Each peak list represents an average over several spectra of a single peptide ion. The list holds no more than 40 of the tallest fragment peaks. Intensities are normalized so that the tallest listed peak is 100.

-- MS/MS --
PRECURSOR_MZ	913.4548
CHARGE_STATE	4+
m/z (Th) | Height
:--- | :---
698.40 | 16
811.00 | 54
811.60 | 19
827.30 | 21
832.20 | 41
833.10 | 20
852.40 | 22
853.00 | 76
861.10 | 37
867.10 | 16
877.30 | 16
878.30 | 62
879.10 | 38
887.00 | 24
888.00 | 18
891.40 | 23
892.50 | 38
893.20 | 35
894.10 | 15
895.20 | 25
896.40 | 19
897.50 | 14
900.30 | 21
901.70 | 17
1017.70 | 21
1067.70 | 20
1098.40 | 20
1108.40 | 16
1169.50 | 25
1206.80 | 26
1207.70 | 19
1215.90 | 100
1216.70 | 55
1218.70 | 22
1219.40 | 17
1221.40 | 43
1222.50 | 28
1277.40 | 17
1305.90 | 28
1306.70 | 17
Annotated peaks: 698.40 [y6], 811.00 [y23 3+], 827.30 [y7], 832.20 [y16 2+], 900.30 [y17 2+], 1017.70 [y19 2+ or y28 3+], 1098.40 [y10], 1108.40 [b9], 1215.90 [y23 2+], 1218.70 [b22-H2O 2+], 1221.40 [b10], 1222.50 [b10 isotope], 1277.40 [b23 2+], 1305.90 [b24 2+]
Candidates, best first: {"EDSRLDYDNIPTVVFSHPPIGTVGLTEDEAVHK": "strong, 90%"}
Bond coverage: 8 of 32; From protein: Glutathione reductase (Gsr, P70619)

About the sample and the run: Sampled organism(s): Rattus norvegicus. The fragmentation method was CID. Fragment masses are of low resolution, good to about 0.5 m/z.